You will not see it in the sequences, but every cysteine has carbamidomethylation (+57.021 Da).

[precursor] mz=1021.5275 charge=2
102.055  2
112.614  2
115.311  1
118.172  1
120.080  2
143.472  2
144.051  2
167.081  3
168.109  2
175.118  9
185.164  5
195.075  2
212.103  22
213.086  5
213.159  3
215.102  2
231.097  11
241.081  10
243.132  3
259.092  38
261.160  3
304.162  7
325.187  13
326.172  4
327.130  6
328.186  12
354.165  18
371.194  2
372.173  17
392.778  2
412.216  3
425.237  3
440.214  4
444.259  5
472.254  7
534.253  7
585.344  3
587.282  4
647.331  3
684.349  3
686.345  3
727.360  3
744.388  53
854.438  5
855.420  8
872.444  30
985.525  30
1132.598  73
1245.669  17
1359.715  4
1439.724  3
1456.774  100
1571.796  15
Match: EELVDPNIFIQPITEER (prob. 99%)
Calculated mass: 2041.0368 Da; Matched intensity: 93%; Backbone bonds with an ion: 14 of 16; Observed mass: 2041.040 Da; Stretches of unproven order: T14-E15
What each peak is: {"102.055": "a(1)", "120.080": "Imm-F", "175.118": "y(1)", "185.164": "int(LV-CO)", "212.103": "int(PN)", "213.086": "int(DP)", "213.159": "int(LV)", "215.102": "int(VD)", "231.097": "a(2)", "241.081": "b(2)-H2O", "243.132": "int(EL)", "259.092": "b(2)", "261.160": "int(IF)", "304.162": "y(2)", "325.187": "int(PNI)", "327.130": "int(DPN)", "328.186": "int(LVD)", "354.165": "b(3)-H2O", "372.173": "b(3)", "425.237": "int(LVDP)", "440.214": "int(DPNI)", "472.254": "int(PNIF)", "534.253": "y(4)", "647.331": "y(5)", "727.360": "y(6)-NH3", "744.388": "y(6)", "854.438": "y(7)-H2O", "855.420": "y(7)-NH3", "872.444": "y(7)", "985.525": "y(8)", "1132.598": "y(9)", "1245.669": "y(10)", "1359.715": "y(11)", "1439.724": "y(12)-NH3", "1456.774": "y(12)", "1571.796": "y(13)"}

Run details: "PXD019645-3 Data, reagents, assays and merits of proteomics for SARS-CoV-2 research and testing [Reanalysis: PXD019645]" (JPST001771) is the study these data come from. The sample: material: cells. Digestion of the proteins employed trypsin. Instrument = Orbitrap Fusion Lumos.